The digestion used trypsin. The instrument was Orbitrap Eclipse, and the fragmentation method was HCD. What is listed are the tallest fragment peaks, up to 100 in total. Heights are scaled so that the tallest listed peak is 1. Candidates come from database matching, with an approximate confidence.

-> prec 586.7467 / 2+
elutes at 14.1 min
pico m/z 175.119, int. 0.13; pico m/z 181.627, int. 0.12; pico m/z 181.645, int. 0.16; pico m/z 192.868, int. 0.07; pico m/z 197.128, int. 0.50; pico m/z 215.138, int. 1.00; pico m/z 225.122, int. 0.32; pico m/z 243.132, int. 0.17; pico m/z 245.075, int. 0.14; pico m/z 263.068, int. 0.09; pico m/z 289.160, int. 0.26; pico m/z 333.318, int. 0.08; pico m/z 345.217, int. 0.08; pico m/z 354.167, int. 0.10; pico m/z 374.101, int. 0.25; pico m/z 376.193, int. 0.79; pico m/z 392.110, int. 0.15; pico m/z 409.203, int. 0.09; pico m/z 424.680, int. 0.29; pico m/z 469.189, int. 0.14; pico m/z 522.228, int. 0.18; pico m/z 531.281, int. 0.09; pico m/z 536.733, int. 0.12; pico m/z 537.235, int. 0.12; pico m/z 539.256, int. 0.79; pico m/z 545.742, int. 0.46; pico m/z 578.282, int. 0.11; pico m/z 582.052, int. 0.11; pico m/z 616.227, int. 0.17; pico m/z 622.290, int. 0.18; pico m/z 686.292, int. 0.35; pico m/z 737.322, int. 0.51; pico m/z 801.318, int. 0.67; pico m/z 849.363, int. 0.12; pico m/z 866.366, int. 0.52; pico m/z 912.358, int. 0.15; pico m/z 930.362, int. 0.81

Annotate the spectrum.
215.138  a2
930.362  y7
376.193  y3
539.256  y4
801.318  y6
866.366  y7-CH4SO
737.322  y6-CH4SO
686.292  y5
225.122  b2-H2O
289.160  y2
374.101  int(EDM[Oxidation]-H2O)
622.290  y5-CH4SO
522.228  y8(2+)
243.132  b2
616.227  b5-H2O
392.110  int(EDM[Oxidation])
912.358  y7-H2O
469.189  b4-H2O
245.075  int(ED)
175.119  y1
354.167  b3-H2O
263.068  int(DM[Oxidation])

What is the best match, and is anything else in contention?
#1 ELEDM[Oxidation]YSNR, 99%

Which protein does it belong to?
Tricalbin-1 (TCB1, Q12466), residues 840 to 848.

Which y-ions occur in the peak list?
y1, y2, y3, y4, y5, y6, y7 and y8.

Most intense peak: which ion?
m/z 215.138 is due to a2, that is, the first 2 residues (EL), charge 1+, minus CO.

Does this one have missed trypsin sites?
None were missed.